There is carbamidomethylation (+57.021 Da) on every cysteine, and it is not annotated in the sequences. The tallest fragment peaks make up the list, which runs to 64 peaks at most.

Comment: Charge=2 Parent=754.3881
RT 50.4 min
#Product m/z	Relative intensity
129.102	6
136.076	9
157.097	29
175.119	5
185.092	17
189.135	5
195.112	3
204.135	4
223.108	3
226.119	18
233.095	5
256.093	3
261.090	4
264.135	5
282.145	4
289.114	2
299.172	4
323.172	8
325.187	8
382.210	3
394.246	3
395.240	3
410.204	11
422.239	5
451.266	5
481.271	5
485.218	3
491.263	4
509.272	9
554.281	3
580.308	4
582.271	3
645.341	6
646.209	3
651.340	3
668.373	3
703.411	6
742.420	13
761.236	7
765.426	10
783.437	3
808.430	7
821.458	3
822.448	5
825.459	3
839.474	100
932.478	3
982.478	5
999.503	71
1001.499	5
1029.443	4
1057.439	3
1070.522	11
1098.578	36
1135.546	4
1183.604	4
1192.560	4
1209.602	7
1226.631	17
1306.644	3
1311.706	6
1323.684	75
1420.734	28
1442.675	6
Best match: SPPQVCPPASQVAR(+14.02) [fair]
Fragment matches: 157.097 (a2), 185.092 (b2), 189.135 (y1), 195.112 (int. PP), 226.119 (int. PQ), 264.135 (b3-H2O), 282.145 (b3), 299.172 (int. QVA), 323.172 (int. PPQ), 325.187 (int. PQV), 382.210 (a4), 410.204 (b4), 422.239 (int. PPQV), 485.218 (int. PQVC), 491.263 (b5-H2O), 509.272 (b5), 580.308 (int. PPASQV), 582.271 (int. PPQVC), 742.420 (y7), 821.458 (y8-H2O), 822.448 (y8-NH3), 839.474 (y8), 982.478 (y9-NH3), 999.503 (y9), 1098.578 (y10), 1209.602 (y11-NH3), 1226.631 (y11), 1323.684 (y12), 1420.734 (y13)

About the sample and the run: Recorded for this sample: organism: Cuerna striata; material: spermatostyles (pooled from several males); extract: SDS-PAGE gel slice, in-gel tryptic digest; fraction: gel slice 2. The proteins underwent trypsin digestion. What were the spectra measured on? Orbitrap Fusion Lumos.